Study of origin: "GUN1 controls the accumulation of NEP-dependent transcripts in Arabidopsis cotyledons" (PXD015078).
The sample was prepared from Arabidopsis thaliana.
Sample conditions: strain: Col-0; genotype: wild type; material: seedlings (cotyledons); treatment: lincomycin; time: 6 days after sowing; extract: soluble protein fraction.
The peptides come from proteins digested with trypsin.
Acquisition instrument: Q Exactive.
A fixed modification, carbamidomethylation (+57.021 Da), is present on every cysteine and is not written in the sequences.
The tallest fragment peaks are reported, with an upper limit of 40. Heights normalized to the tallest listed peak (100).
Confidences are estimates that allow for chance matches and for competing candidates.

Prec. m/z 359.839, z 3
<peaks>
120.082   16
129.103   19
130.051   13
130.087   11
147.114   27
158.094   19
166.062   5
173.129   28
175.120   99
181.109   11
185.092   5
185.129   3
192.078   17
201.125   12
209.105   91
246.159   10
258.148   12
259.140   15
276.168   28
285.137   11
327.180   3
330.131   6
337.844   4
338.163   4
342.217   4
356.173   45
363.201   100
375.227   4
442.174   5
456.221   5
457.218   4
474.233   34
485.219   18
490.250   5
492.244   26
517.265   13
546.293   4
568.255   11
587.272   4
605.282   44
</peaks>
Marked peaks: {"imm F": 120.08, "y1-NH3": 158.09, "y1": 175.12, "a2": 181.11, "b2": 209.11, "y2-NH3": 259.14, "y2": 276.17, "internal-HF": 285.14, "b3-H2O": 338.16, "b3": 356.17, "y3": 363.20, "y4-H2O": 474.23, "b4": 485.22, "y4": 492.24, "b5-H2O": 568.26}
Match: AHFETESTR 99%
Mods: none
Formula: C45H68N14O17
Theoretical neutral mass: 1076.4887 Da
Matched intensity: 66%
Cleavages seen: 7 of 8
Stretches of unproven order: A1-H2